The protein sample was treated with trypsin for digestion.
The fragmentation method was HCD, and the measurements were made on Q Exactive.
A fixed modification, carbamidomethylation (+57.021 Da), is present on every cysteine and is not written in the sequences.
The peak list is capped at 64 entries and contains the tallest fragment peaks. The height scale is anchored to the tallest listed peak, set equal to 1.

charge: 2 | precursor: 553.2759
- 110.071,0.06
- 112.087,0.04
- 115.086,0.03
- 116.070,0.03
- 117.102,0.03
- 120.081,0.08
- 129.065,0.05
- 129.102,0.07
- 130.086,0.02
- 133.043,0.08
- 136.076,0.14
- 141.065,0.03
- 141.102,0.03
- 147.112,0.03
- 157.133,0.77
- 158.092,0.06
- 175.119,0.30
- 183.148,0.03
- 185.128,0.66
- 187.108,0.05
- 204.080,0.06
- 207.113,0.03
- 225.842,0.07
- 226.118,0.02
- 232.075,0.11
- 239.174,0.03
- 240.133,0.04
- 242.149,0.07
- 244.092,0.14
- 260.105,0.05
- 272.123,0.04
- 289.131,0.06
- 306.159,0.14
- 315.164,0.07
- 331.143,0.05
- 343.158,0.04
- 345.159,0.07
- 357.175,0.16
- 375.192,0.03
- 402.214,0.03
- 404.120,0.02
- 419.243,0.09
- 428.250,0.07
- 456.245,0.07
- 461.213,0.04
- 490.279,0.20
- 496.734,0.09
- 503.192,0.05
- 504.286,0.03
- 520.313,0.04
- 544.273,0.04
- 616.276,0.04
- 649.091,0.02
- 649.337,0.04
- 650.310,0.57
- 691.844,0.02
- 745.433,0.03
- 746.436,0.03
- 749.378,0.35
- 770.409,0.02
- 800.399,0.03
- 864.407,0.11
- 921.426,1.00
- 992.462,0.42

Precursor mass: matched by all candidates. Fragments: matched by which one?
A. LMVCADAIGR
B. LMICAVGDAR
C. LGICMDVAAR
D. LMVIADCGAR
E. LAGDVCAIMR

E; LAGDVCAIMR. Count of matched b and y ions: 3 for A, 3 for B, 3 for C, 3 for D and 18 for E.

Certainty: very strong
Fragment matches: R-NH3 immonium at 112.087, internal AG at 129.065, C(cam) immonium at 133.043, a2 at 157.133, y1-NH3 at 158.092, y1 at 175.119, b2 at 185.128, internal CA-CO at 204.080, internal CA at 232.075, b3 at 242.149, internal AGD at 244.092, internal VC at 260.105, internal GDV at 272.123, y2-NH3 at 289.131, y2 at 306.159, internal VCA at 331.143, internal AGDV at 343.158, internal CAI at 345.159, b4 at 357.175, y6^2+ at 375.192, y3-NH3 at 402.214, y3 at 419.243, a5 at 428.250, b5 at 456.245, y8^2+ at 461.213, y4 at 490.279, y9^2+ at 496.734, precursor-H2O^2+ at 544.273, b6 at 616.276, y5 at 650.310, y6 at 749.378, b8 at 800.399, y7 at 864.407, y8 at 921.426, y9 at 992.462